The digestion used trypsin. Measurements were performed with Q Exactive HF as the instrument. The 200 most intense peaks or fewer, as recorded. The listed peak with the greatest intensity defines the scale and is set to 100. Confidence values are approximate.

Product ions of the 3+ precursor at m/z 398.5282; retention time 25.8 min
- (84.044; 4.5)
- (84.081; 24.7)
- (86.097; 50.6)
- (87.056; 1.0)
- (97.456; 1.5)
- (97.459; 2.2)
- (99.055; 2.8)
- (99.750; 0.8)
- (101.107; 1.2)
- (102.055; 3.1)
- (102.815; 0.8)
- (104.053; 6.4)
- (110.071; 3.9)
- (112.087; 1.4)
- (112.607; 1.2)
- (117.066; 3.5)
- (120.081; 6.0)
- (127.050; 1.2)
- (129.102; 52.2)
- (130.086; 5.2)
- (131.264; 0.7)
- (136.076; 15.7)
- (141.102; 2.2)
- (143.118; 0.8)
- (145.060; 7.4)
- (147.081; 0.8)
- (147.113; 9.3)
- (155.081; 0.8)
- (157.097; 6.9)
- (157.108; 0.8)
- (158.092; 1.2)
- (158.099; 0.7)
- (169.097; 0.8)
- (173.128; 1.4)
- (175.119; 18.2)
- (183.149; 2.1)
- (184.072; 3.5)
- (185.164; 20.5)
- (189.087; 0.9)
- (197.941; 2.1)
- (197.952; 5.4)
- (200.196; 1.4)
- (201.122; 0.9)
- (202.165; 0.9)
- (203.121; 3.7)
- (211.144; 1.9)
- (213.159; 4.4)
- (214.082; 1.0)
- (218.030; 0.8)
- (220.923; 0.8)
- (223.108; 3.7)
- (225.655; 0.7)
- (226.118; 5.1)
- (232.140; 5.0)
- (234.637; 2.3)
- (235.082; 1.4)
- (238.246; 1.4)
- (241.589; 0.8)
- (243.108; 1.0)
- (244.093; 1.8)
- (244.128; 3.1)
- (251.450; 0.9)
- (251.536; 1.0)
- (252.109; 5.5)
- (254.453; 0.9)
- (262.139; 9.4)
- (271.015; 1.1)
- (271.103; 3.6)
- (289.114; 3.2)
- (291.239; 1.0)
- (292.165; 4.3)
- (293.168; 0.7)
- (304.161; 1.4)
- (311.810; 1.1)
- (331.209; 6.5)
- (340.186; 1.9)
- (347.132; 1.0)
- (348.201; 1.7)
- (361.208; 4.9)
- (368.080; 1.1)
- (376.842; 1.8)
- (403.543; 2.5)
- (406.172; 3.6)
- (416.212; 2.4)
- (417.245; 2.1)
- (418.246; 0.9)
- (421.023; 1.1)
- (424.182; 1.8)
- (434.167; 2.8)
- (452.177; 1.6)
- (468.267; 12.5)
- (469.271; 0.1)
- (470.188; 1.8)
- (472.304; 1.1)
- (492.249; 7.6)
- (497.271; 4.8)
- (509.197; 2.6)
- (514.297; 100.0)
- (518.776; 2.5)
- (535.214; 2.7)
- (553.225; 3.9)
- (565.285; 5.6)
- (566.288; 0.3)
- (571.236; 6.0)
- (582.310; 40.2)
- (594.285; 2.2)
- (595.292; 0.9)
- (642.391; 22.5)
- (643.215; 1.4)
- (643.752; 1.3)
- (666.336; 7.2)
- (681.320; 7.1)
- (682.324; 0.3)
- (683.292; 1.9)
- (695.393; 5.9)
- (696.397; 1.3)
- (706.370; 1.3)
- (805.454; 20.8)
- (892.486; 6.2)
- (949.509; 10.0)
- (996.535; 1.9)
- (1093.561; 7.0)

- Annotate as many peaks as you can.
  imm E-H2O 84.044
imm K-NH3 84.081
imm L/I 86.097
imm K 101.107
a1 102.055
imm M 104.053
y1-H2O 129.102
y1-NH3 130.086
y1 147.113
y2-H2O 244.128
y2 262.139
y3 361.208
b4-H2O 470.188
y4 492.249
b5-H2O 571.236
y8 949.509

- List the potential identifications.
  EDDKTIMVDK
Match confidence: 99%
Likely co-fragmented peptide: VGSGSYKPLER, 3+, precursor 398.22. Ions: b2 157.097, y1 175.119, y2 304.161, y3 417.245, y4 514.297, y5 642.391, y6 805.454, y7 892.486, y10 1093.561